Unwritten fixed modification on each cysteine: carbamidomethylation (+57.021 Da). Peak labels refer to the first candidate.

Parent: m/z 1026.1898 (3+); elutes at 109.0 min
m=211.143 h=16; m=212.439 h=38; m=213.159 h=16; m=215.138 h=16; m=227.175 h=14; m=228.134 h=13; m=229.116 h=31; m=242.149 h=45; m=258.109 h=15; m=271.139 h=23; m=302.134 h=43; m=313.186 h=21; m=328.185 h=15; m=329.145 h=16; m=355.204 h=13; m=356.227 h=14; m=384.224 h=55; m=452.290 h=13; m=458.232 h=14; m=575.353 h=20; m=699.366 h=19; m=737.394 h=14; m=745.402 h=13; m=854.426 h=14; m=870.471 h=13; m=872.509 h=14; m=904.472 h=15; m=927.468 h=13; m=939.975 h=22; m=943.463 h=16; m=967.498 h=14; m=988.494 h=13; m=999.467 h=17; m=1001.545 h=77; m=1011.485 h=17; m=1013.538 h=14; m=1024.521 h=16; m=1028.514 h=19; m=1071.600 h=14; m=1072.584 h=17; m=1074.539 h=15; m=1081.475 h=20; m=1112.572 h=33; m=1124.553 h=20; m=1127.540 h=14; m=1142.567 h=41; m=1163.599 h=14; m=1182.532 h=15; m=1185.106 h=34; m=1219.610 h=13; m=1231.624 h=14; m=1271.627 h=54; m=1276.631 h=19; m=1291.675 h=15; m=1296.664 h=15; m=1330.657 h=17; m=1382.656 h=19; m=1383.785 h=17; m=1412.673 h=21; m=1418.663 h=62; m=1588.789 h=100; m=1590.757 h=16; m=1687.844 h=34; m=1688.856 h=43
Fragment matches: [(242.149, "internal AIG"), (313.186, "b4"), (329.145, "internal QEA"), (355.204, "y3"), (356.227, "a5"), (384.224, "b5"), (699.366, "y6"), (737.394, "b8-NH3"), (1112.572, "b12"), (1124.553, "y10-H2O"), (1142.567, "y10"), (1271.627, "y11"), (1418.663, "y12"), (1588.789, "y14"), (1687.844, "y15"), (1688.856, "y15 13C")]
Peptide call: AAIGALQEASEAYLVGLFEDTNLCAIHAK picked at isotope +1
How sure: 0.90
PTMs: only the fixed ones
Formula: C136H215N35O44S
Monoisotopic mass: 3074.5383 Da
Bond coverage: 10 of 28
From protein: Histone H3.3 (H3-3A, P84243)
Residues: 88-116
Residues whose order the peaks leave open: A1-G4, L6-A12, Y13-L14, G16-L17, D20-L23, C24-I26, H27-K29

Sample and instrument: Material from Homo sapiens was analysed. Conditions of this sample: material: lung tissue; clinical group: adjacent non-malignant lung tissue; method: nanoLC-MS/MS, Q Exactive Plus, data-dependent, label-free. Fragment ions were generated by HCD.